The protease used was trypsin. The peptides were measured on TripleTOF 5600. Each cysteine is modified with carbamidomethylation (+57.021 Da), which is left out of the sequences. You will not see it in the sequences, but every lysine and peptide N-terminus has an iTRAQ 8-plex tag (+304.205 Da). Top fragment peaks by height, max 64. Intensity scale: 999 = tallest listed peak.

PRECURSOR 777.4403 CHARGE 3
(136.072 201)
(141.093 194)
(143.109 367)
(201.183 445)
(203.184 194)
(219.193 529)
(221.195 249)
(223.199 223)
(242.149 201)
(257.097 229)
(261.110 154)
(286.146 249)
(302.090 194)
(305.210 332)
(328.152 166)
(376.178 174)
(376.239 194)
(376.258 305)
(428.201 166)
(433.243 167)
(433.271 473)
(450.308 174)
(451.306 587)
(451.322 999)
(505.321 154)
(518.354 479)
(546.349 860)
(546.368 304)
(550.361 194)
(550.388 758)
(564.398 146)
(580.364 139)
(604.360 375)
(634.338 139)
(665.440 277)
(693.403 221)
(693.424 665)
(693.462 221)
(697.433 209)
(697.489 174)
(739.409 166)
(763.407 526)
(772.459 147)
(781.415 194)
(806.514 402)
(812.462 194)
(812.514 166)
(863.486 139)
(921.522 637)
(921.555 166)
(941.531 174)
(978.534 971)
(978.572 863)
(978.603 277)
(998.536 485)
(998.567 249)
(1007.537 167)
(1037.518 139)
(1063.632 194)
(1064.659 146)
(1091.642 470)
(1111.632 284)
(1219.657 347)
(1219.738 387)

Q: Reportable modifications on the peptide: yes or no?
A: None.

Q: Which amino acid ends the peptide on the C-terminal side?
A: Lysine, K.

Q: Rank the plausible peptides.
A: AGIFIDGLQLGEDFVK (confidence 0.99)

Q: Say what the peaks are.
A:
- 451.32: y1
- 550.39: y2
- 941.53: y5
- 998.54: y6
- 1111.63: y7
- 433.27: b2
- 546.35: b3
- 693.42: b4
- 806.51: b5
- 921.52: b6
- 978.57: b7
- 1091.64: b8
- 518.35: a3

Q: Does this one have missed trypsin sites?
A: There are none.